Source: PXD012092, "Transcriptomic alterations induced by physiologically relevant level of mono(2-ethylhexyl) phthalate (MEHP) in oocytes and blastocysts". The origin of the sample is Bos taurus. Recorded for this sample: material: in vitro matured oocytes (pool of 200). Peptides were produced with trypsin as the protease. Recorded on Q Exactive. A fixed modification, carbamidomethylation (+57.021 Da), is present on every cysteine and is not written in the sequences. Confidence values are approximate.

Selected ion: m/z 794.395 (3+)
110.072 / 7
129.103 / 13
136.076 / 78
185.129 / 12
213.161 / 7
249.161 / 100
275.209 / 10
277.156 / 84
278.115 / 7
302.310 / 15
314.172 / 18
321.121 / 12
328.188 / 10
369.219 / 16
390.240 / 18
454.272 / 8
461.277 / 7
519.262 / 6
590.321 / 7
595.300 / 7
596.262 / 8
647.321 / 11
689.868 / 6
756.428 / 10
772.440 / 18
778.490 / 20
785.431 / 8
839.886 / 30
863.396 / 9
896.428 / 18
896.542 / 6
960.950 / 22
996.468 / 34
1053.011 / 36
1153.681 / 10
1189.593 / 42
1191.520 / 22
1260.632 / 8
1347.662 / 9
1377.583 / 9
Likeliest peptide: YLLAEISEDSAPTKTDQGPSMK
Est. probability: 99%
Modified residues: none
Formula: C102H165N25O38S
Calculated monoisotopic mass: 2380.1468 Da
Protein: NACHT, LRR and PYD domains-containing protein 5 (NLRP5, Q647I9)
Residues: 98-119
Neutral mass: 2380.163 Da
Order not fixed by the main ion series: Y1-L2, S7-D9, P12-K14, T15-D16, G18-K22
Marked peaks: 519.262 = y(5); 647.321 = y(6); 863.396 = y(8); 1189.593 = y(11); 595.300 = y(11)^2; 1260.632 = y(12); 1347.662 = y(13); 839.886 = y(16)^2; 896.428 = y(17)^2; 960.950 = y(18)^2; 996.468 = y(19)^2; 1053.011 = y(20)^2; 277.156 = b(2); 390.240 = b(3); 461.277 = b(4); 590.321 = b(5); 129.103 = y(1)-18; 249.161 = a(2); 185.129 = internal LA; 314.172 = internal LAE; 136.076 = imm. Y